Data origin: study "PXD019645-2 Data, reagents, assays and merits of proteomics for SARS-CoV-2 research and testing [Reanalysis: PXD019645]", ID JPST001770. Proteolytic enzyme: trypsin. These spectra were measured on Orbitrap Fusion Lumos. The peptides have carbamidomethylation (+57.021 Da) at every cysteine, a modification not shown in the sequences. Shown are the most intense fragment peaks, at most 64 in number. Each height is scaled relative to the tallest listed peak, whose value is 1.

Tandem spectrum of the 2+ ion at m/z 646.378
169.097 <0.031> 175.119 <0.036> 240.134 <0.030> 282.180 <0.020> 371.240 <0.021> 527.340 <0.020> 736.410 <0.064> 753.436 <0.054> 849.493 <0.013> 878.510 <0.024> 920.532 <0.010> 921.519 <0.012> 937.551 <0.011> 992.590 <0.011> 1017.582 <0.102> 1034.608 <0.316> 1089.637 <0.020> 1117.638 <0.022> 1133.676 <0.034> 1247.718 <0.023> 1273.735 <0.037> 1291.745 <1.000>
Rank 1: GTVPALPERPVR, confident
Mods: none
Molecular formula: C57H98N18O16
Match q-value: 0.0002
Precursor neutral mass: 1290.741 Da
Ion assignments:
175.119: y1
240.134: b3-H2O
282.180: internal PAL
371.240: y3
527.340: y4
736.410: y6-NH3
753.436: y6
849.493: y7-NH3
920.532: y8-NH3
921.519: b9
937.551: y8
1017.582: y9-NH3
1034.608: y9
1089.637: a11
1117.638: b11
1133.676: y10
1291.745: prec